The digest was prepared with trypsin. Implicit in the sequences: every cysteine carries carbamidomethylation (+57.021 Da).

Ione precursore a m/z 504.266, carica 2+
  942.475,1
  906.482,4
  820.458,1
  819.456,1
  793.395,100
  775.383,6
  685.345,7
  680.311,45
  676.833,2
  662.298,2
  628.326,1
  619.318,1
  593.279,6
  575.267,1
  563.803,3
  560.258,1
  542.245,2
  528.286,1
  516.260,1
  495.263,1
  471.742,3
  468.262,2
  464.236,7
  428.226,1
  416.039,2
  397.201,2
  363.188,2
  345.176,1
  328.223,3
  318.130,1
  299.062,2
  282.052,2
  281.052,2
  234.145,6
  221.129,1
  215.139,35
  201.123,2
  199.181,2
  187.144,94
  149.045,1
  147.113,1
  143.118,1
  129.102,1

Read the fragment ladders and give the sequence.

Precursor m/z = 504.266, charge = 2+, neutral mass = 1006.517 Da.

In the y series, reading runs from the C-terminus and begins at water plus a proton (19.018):
y1 147.113: +128.095 = K
y2 234.145: +87.032 = S
y3 363.188: +129.043 = E
y4 464.236: +101.048 = T
y5 593.279: +129.043 = E
y6 680.311: +87.032 = S
y7 793.395: +113.084 = L/I
y8 906.482: +113.087 = L/I
Going from the last y ion to the whole peptide (MH+): 101.04 = T

From a start of one proton (1.007), the b ions read from the N-terminal end:
b2 215.139: +214.132 = a gap that may be L/I + T (this step gives no order)
b3 328.223: +113.084 = L/I

Assigned peptide TLLSETESK, theoretical mass 1006.518 Da. These steps cannot tell L from I.

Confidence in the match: confident
Peak labels: 129.102 y1-H2O; 147.113 y1; 187.144 a2; 201.123 int. LS; 215.139 b2; 234.145 y2; 318.130 int. SET; 328.223 b3; 345.176 y3-H2O; 363.188 y3; 397.201 y7²⁺; 464.236 y4; 495.263 precursor-H2O²⁺; 575.267 y5-H2O; 593.279 y5; 662.298 y6-H2O; 680.311 y6; 775.383 y7-H2O; 793.395 y7; 906.482 y8